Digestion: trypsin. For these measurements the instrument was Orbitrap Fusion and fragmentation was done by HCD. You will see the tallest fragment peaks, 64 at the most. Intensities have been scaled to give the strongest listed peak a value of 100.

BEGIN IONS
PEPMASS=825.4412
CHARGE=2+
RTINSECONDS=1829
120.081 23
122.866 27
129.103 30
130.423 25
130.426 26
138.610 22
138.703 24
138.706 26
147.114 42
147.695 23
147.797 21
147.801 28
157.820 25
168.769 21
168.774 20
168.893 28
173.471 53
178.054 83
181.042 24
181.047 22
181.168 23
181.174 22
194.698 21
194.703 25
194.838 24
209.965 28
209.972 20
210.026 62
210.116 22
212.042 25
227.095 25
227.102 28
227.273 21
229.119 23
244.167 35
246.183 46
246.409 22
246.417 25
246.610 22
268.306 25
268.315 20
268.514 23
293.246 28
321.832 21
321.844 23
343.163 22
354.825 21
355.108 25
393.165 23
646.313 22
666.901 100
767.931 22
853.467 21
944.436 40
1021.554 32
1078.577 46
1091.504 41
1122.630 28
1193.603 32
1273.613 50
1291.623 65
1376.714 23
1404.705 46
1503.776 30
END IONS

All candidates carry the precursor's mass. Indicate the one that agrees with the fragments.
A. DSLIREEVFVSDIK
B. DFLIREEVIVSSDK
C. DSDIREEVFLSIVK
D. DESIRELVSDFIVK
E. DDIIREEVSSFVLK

Final answer: C, DSDIREEVFLSIVK. Matching the b and y ions to the spectrum gives 3 for A, 3 for B, 10 for C, 7 for D and 5 for E.

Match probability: 0.99
Peak identities: 120.081 is imm F; 129.103 is y(1)-H2O; 147.114 is y(1); 246.183 is y(2); 646.313 is b(11)++; 666.901 is y(11)++; 767.931 is y(13)++; 944.436 is b(8); 1091.504 is b(9); 1273.613 is b(11)-H2O; 1291.623 is b(11); 1376.714 is a(12); 1404.705 is b(12); 1503.776 is b(13)